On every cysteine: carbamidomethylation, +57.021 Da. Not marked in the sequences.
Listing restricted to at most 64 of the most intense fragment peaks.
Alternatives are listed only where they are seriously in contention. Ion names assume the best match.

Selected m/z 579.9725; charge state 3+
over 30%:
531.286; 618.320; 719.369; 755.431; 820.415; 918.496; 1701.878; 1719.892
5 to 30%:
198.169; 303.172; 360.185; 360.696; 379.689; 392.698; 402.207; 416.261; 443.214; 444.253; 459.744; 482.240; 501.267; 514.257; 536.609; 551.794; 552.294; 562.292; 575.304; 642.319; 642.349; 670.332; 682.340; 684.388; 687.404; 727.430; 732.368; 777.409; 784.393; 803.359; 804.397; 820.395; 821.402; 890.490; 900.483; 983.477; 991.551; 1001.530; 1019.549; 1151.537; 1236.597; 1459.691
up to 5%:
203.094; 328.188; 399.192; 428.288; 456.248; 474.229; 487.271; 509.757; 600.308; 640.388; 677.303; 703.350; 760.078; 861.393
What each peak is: 303.172 = y2 +QR; 416.261 = y3 +L; 531.286 = y4 +D; 618.320 = y5 +S; 719.369 = y6 +T; 360.185 = y6^2; 820.415 = y7 +T; 983.477 = y8 +Y; 684.388 = b6; 755.431 = b7 +A; 918.496 = b8 +Y; 459.744 = b8^2; 1019.549 = b9 +T; 514.257 = y4-NH3; 600.308 = y5-H2O; 1151.537 = y10-H2O; 682.340 = y12-H2O^2; 804.397 = y14-NH3^2; 900.483 = b8-H2O; 1001.530 = b9-H2O; 501.267 = b9-H2O^2; 551.794 = b10-H2O^2; 552.294 = b10-NH3^2; 727.430 = a7; 991.551 = a9; 328.188 = int. DVL; 443.214 = int. DVLD
Match: LKDVLDAYTTSDLQR
ID confidence: high, 99%
Could also be: none found
Modifications: none | Calculated mass: 1736.8945 Da | Explained intensity: 65% | Bond coverage: 8 of 14 | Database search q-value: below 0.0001 | From protein: Phosphate-specific transport system accessory protein PhoU homolog (phoU, B8GYG5) | Position in protein: 135-149 | Neutral mass: 1736.896 Da | Stretches of unproven order: L1-D6, Q14-R15

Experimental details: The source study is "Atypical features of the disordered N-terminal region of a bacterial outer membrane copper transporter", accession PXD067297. Species sampled: Caulobacter vibrioides NA1000. Proteolysis: trypsin. For these measurements the instrument was timsTOF Pro.